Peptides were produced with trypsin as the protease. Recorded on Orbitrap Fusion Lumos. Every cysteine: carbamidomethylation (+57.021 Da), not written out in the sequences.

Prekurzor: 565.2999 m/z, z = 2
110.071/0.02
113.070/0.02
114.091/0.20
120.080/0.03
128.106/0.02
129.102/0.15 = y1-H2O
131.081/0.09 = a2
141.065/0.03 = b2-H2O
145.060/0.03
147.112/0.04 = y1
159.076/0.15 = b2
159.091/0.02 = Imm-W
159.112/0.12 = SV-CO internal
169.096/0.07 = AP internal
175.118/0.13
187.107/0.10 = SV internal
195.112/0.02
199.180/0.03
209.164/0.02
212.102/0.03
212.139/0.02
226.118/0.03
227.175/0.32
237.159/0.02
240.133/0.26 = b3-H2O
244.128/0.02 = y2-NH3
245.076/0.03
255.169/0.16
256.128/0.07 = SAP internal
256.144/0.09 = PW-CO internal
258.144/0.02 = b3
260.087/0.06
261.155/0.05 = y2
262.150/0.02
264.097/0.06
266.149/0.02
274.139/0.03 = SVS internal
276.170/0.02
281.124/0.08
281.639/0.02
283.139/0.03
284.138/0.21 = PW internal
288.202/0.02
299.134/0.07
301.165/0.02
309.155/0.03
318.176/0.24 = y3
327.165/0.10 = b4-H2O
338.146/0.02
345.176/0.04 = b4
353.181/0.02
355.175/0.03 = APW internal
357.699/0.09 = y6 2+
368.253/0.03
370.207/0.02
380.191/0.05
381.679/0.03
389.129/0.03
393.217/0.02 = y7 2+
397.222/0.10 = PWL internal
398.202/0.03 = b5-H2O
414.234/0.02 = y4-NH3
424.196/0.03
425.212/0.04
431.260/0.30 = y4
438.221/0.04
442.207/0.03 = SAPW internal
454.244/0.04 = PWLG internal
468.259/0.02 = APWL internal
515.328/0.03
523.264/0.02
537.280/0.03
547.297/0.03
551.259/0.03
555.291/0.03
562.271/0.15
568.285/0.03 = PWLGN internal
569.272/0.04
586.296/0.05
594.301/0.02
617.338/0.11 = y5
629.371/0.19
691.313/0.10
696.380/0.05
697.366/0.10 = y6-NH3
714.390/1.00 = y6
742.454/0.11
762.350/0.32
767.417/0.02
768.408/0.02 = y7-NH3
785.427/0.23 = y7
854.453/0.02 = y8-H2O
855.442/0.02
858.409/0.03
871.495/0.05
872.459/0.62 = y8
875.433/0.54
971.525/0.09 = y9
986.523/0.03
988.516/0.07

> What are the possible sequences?
ASVSAPWLGNK
Est. probability: 99%
Probably mixed in: SGDEINNLIR [z=2] - b2 145.06, y1 175.12, b3 260.09, y2 288.20, b4 389.13, y4 515.33, y5 629.37, y6 742.45, y7 871.50, y8 986.52